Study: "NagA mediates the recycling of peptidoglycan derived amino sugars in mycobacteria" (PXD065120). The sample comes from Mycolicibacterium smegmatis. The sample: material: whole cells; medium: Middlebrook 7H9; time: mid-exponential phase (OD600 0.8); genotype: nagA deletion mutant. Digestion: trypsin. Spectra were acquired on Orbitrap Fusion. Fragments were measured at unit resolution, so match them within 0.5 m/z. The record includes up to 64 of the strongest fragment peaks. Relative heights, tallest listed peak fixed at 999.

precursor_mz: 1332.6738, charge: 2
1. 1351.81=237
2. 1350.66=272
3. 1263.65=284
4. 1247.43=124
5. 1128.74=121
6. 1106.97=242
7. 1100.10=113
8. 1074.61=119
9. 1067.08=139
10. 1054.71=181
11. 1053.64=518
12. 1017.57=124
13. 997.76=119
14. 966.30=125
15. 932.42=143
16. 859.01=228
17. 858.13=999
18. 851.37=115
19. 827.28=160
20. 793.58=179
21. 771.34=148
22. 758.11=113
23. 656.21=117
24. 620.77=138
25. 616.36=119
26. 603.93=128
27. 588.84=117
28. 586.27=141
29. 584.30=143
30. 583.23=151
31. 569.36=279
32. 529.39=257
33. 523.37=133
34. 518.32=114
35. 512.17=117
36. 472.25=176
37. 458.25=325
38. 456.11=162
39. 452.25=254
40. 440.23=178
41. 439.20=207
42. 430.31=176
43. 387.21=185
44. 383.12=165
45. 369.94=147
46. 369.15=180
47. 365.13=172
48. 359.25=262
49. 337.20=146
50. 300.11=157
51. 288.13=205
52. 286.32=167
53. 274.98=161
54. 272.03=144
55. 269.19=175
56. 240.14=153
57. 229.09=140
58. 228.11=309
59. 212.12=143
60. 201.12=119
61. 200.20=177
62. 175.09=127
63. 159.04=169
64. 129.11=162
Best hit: VASAEVYDDPPGLSPLPEEEPLIAR (0.98)
Precursor error: +0.0 ppm
Intensity explained: 36%
Cleavages seen: 9 of 24
From protein: 4-phosphopantetheinyl transferase (MSMEI_2585, I7FJX6)
Peak labels:
- y1 +R, 175.09
- y3 +IA, 359.25
- y4 +L, 472.25
- y5 +P, 569.36
- y9, 1053.64
- y11 +PL, 1263.65
- y12 +S, 1350.66
- y16++, 858.13
- b5, 458.25
- y2-H2O, 228.11
- b3-H2O, 240.14
- b9-H2O, 932.42
- a5, 430.31
- y12 13C, 1351.81